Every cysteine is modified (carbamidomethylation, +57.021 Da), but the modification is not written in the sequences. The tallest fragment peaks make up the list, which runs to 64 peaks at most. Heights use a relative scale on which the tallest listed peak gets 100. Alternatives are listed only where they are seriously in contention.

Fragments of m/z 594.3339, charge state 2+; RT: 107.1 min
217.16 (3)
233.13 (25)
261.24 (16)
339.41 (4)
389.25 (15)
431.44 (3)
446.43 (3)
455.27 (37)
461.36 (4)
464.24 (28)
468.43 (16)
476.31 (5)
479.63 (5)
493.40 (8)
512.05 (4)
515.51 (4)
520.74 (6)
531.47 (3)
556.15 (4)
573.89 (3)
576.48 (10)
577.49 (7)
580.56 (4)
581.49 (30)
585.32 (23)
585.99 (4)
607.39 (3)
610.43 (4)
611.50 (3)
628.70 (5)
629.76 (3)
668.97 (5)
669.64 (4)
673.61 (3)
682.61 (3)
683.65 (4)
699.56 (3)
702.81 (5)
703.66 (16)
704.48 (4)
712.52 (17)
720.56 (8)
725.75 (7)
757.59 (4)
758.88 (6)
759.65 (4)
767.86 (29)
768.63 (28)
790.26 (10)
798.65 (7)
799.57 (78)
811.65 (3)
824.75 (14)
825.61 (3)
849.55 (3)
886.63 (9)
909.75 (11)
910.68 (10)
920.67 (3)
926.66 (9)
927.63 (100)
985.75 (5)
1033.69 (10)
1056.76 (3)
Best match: FLQSMIEALK[+8.0142] (0.99)
PTMs: a heavy SILAC label on K10
Molecular formula: C48[13C]6H90N10[15N]2O15S
Monoisotopic mass: 1186.6511 Da
Backbone bonds with an ion: 8 of 9
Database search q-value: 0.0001
Organism: Staphylococcus aureus
Precursor neutral mass: 1186.653 Da
Fragment annotation: a2+ 233.13, b2+ 261.24, y3+ 339.41, b3+ 389.25, y8-H2O++ 455.27, y8++ 464.24, y4+ 468.43, b4+ 476.31, y5+ 581.49, precursor-H2O++ 585.32, b5+ 607.39, y6+ 712.52, b6+ 720.56, y7+ 799.57, b7+ 849.55, b8+ 920.67, y8+ 927.63, b9+ 1033.69

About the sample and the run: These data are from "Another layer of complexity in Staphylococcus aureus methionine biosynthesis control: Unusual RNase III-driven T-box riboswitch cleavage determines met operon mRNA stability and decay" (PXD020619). Sample species: Staphylococcus aureus subsp. aureus str. Newman. Protease: trypsin. Spectra were acquired by CID fragmentation. Fragments were measured at unit resolution, so match them within 0.5 m/z.